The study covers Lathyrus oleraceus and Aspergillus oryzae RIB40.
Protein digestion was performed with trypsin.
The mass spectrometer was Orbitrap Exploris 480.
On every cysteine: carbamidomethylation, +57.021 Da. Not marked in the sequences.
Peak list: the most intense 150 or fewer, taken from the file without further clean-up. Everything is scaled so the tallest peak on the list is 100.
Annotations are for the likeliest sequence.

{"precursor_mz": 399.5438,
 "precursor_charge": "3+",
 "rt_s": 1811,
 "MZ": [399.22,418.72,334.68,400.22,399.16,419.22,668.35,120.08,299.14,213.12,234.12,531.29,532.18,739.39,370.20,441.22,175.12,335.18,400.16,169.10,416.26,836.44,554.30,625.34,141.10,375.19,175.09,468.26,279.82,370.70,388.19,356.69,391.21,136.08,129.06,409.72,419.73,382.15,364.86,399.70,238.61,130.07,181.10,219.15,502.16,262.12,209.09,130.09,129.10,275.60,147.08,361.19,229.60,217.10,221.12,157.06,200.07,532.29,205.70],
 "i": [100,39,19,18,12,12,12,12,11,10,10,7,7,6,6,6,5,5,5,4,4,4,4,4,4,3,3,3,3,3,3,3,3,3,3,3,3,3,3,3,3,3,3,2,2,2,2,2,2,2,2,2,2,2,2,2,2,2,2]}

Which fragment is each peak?
175.12 y1 | 416.26 y3 | 531.29 y4 | 668.35 y5 | 334.68 y5²⁺ | 739.39 y6 | 370.20 y6²⁺ | 836.44 y7 | 418.72 y7²⁺ | 468.26 y8²⁺ | 262.12 b2 | 409.72 y7-H2O²⁺ | 234.12 a2 | 141.10 internal PA-CO | 169.10 internal PA | 120.08 Imm-F | 335.18 y5²⁺+i | 370.70 y6²⁺+i | 419.22 y7²⁺+i | 419.73 y7²⁺+2i

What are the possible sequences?
1. NFVPAHDQIR (confidence 99%)

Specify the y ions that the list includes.
y1, y3, y4, y5, y6, y7 and y8.

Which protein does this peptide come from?
Formate dehydrogenase (AO090010000579, Q2TWF6, Aspergillus oryzae), residues 168 to 177.

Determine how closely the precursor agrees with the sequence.
Calculated m/z 399.5439 implies an error of -0.2 ppm.